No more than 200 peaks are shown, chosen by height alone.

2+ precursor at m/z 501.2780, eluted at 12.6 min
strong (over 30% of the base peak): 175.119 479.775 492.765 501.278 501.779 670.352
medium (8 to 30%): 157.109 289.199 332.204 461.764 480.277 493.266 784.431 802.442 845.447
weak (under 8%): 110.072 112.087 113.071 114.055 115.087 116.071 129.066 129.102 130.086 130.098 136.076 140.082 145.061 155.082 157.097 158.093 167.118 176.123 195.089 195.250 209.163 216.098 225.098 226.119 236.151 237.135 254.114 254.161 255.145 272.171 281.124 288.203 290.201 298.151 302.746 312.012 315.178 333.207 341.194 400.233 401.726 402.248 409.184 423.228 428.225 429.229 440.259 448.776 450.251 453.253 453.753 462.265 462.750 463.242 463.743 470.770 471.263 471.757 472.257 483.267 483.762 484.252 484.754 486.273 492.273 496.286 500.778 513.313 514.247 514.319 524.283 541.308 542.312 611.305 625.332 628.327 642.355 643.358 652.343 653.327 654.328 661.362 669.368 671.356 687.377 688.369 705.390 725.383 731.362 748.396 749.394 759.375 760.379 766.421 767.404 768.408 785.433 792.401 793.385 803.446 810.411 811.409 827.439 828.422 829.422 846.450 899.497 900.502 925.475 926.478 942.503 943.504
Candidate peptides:
- RPSSLER[Deamidated]R 0.90
Calculated monoisotopic mass: 1000.5414 Da
Precursor error: +0.1 ppm
Explained intensity: 63%
Bond coverage: 7 of 7
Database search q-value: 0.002
Protein match: Filaggrin (FLG, P20930)
Location: 124-131
Fragment annotation: 175.12 is y1; 332.20 is y2; 661.36 is y5; 748.40 is y6; 845.45 is y7; 423.23 is y7++; 254.16 is b2; 341.19 is b3; 428.23 is b4; 541.31 is b5; 670.35 is b6; 827.44 is b7; 157.11 is y1-H2O; 158.09 is y1-NH3; 315.18 is y2-NH3; 731.36 is y6-NH3; 828.42 is y7-NH3; 236.15 is b2-H2O; 237.14 is b2-NH3; 524.28 is b5-NH3; 652.34 is b6-H2O; 653.33 is b6-NH3; 810.41 is b7-NH3; 400.23 is a4; 513.31 is a5; 642.36 is a6; 492.27 is precursor-H2O++; 492.77 is precursor-NH3++; 501.28 is precursor++; 514.25 is internal-PSSLE; 112.09 is imm R-NH3; 176.12 is y1 13C; 333.21 is y2 13C; 429.23 is b4 13C; 493.27 is precursor-NH3++ 13C; 501.78 is precursor++ 13C; 514.32 is a5 13C; 542.31 is b5 13C; 643.36 is a6 13C; 654.33 is b6-NH3 13C; 671.36 is b6 13C; 749.39 is y6 13C; 811.41 is b7-NH3 13C; 829.42 is y7-NH3 13C; 846.45 is y7 13C

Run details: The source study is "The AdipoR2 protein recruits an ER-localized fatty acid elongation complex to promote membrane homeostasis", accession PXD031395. Species listed for the study: Caenorhabditis elegans and Homo sapiens. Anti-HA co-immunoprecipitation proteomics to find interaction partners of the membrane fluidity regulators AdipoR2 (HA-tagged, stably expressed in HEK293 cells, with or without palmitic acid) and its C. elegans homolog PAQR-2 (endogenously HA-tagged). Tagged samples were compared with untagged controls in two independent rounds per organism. Sample details: strain: HEK293; material: cells; genotype: HA::AdipoR2 stable expression; extract: anti-HA immunoprecipitate; method: Q Exactive HF, HCD. The digestion used trypsin. Ions fragmented via HCD.